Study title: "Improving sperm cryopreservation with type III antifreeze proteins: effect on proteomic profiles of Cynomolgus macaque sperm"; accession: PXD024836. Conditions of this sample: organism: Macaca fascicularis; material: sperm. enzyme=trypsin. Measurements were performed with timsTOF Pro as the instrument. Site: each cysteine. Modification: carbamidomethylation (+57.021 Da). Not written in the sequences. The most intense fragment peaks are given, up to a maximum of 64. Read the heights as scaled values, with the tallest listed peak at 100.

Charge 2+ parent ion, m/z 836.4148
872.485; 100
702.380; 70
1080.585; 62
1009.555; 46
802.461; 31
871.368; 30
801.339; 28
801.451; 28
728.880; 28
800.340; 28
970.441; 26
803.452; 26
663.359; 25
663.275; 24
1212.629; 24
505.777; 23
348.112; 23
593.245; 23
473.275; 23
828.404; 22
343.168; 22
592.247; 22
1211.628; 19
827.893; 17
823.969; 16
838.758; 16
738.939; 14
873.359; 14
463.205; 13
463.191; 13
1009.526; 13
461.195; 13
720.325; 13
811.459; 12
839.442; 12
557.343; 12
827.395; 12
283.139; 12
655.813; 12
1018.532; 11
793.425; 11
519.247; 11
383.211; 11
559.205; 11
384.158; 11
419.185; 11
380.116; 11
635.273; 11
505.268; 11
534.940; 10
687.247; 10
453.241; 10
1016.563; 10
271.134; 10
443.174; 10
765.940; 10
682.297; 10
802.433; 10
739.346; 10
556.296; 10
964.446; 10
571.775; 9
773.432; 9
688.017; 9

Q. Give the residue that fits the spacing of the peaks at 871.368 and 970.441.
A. The gap is 99.073, which matches valine (V), residue mass 99.068.

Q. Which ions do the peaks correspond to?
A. y4 473.275, y6 702.380, y7 801.451, y8 872.485, y9 1009.555, y9 2+ 505.268, y10 1080.585, y11 1211.628, b4 461.195, b5 592.247, b6 663.275, b7 800.340, b8 871.368, b9 970.441, y3-NH3 343.168, precursor-H2O 2+ 827.395, precursor-NH3 2+ 827.893, b7 M+1 801.339, y11 M+1 1212.629

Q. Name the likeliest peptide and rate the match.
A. SEMLMAHAVTQLANR
Match probability: 0.99
Runners-up: nothing close

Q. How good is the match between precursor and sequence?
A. By calculation the m/z is 836.4189, which means an error of -4.9 ppm.